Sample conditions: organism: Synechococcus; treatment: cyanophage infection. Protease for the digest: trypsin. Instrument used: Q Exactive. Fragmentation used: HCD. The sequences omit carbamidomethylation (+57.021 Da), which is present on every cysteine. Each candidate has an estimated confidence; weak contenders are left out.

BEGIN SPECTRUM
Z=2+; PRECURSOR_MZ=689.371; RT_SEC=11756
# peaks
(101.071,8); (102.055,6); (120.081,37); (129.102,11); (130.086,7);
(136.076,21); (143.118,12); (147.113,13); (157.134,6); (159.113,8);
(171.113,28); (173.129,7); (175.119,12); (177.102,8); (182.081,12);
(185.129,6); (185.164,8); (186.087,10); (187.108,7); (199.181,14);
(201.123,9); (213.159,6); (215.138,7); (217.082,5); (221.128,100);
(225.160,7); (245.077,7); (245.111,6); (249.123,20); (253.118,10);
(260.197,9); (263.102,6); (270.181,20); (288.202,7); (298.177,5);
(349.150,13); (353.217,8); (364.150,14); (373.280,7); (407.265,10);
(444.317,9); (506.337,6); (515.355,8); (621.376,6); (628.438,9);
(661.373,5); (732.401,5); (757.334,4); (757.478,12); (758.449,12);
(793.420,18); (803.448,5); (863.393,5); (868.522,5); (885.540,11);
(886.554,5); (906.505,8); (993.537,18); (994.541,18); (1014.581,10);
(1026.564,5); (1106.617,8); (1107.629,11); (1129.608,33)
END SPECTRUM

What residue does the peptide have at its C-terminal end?
Lysine, written K.

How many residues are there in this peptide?
12 residues.

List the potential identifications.
TFDEQELAALIK
Probability: 0.90

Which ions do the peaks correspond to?
immonium Q at 101.071; immonium E at 102.055; immonium F at 120.081; y1-H2O+ at 129.102; y1-NH3+ at 130.086; y1+ at 147.113; int LA-CO at 157.134; int LA at 185.129; int DE-CO at 217.082; a2+ at 221.128; int DE at 245.077; b2+ at 249.123; y2+ at 260.197; int FD at 263.102; b3+ at 364.150; y3+ at 373.280; y4+ at 444.317; y5+ at 515.355; y6+ at 628.438; y7+ at 757.478; y8+ at 885.540; y9+ at 1014.581; y10+ at 1129.608

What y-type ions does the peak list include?
y1, y2, y3, y4, y5, y6, y7, y8, y9 and y10.

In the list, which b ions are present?
b2 and b3.

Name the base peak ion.
m/z: 221.128 | Ion: a2+ | Description: the first 2 residues (TF), charge 1+, minus CO